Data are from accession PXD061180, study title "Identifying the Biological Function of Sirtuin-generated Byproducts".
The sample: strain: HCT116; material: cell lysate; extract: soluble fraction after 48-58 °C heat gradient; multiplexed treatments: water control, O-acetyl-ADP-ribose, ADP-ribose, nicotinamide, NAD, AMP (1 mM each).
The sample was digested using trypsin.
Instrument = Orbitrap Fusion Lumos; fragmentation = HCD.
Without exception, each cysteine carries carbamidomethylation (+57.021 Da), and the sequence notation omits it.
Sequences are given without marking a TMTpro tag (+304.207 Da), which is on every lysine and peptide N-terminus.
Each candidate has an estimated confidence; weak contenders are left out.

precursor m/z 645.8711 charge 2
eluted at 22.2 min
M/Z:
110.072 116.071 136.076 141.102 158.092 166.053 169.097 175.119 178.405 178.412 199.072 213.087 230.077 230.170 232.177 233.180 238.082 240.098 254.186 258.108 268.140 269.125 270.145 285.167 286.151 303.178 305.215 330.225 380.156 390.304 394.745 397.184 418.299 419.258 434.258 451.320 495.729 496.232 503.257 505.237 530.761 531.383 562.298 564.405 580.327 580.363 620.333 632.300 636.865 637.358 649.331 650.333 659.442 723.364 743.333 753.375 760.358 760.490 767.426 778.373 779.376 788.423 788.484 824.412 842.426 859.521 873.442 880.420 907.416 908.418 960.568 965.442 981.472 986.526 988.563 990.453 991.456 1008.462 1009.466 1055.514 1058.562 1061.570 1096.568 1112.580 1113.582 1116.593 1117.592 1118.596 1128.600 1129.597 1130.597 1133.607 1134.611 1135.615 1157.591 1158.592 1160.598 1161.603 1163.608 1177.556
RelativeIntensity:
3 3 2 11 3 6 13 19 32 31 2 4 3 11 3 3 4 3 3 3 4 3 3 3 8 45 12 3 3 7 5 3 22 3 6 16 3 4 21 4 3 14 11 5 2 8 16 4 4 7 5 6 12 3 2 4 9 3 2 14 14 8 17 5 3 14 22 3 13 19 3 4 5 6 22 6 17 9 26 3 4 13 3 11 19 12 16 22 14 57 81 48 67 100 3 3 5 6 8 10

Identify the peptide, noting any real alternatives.
LLQEAEQR (confidence 99%)

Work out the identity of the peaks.
158.09 = y1-17; 175.12 = y1; 285.17 = y2-18; 286.15 = y2-17; 303.18 = y2; 305.22 = whole tag; 390.30 = a1; 418.30 = b1; 503.26 = y4; 531.38 = b2; 632.30 = y5; 636.87 = precursor-18^2+; 637.36 = precursor-17^2+; 659.44 = b3; 743.33 = y6-17; 760.36 = y6; 760.49 = a4; 788.48 = b4; 859.52 = b5; 873.44 = y7; 960.57 = a6; 988.56 = b6

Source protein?
Conserved oligomeric Golgi complex subunit 4 (COG4, Q9H9E3), residues 187 to 194.

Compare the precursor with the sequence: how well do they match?
Since the calculated m/z is 645.8705, the error works out to +1.0 ppm.

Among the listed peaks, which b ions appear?
b1, b2, b3, b4, b5 and b6.